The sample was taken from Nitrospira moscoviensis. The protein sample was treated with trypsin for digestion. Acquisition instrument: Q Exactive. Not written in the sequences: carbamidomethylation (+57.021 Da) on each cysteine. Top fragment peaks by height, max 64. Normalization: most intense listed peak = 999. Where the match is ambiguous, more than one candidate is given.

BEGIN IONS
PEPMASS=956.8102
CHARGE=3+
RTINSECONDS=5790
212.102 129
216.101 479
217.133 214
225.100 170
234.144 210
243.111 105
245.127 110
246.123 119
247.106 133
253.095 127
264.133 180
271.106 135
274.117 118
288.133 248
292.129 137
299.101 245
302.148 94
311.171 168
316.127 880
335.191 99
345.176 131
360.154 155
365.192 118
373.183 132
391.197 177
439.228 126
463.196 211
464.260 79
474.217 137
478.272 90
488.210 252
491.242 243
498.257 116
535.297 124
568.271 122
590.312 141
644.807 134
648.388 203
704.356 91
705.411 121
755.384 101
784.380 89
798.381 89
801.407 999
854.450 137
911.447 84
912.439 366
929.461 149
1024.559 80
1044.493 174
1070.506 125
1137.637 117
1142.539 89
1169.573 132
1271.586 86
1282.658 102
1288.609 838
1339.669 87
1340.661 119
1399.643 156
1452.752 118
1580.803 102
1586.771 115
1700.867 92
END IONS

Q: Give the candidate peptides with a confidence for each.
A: WEFATAVAGHVLGIQPFDQPNVQESK
Confidence: almost certain, 99%

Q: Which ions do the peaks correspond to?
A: 212.10: int PN, 217.13: int PF-CO, 234.14: y2, 245.13: int PF, 246.12: y4++, 288.13: a2, 311.17: int PNV, 316.13: b2, 345.18: y3-H2O, 360.15: int PFD, 365.19: int VAGH, 373.18: int QPF, 391.20: int FATA, 439.23: int QPNV, 463.20: b3, 474.22: y4-NH3, 488.21: int QPFD, 491.24: y4, 568.27: int PNVQE, 590.31: y5, 644.81: y11++, 704.36: y6, 784.38: y7-NH3, 801.41: y7, 911.45: y8-H2O, 912.44: y8-NH3, 929.46: y8, 1044.49: y9, 1070.51: b10, 1169.57: b11, 1271.59: y11-NH3, 1282.66: b12, 1288.61: y11, 1339.67: b13, 1340.66: b13 isotope, 1399.64: y12-NH3, 1452.75: b14, 1580.80: b15, 1586.77: y14

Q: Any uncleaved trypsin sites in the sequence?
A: None.

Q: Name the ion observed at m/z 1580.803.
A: m/z 1580.803 is due to b15, that is, the first 15 residues (WEFATAVAGHVLGIQ), charge 1+.

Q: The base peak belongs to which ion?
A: The identity of the m/z 801.407 peak is y7: the last 7 residues (PNVQESK), charge 1+.